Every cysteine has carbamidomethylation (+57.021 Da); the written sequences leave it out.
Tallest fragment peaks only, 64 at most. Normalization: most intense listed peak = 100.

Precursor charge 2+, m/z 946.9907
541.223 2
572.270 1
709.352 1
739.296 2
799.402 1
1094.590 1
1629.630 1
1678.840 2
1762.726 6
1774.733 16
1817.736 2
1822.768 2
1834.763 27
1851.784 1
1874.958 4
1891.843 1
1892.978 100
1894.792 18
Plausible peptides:
1. ITQNDQVGSIKFENATK [probable]
Formula: C81H133N23O29; Calculated monoisotopic mass: 1891.9640 Da; Intensity explained: 57%; Backbone bonds with an ion: 4 of 16; Observed mass: 1891.967 Da
Ions assigned:
709.352 y(6)
1094.590 y(10)
1678.840 y(15)
572.270 b(5)
799.402 b(7)
1892.978 precursor

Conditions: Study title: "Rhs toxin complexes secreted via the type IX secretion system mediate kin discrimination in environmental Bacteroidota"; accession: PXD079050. The sample derives from Chryseobacterium nematophagum. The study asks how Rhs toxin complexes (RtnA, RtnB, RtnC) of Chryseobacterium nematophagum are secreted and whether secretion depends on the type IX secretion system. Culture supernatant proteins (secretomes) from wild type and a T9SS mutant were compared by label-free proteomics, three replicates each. The sample: material: culture supernatant (secreted proteins); genotype: wild type; time: overnight culture; extract: TCA precipitation. Cleaved with trypsin. MS/MS acquired on timsTOF HT.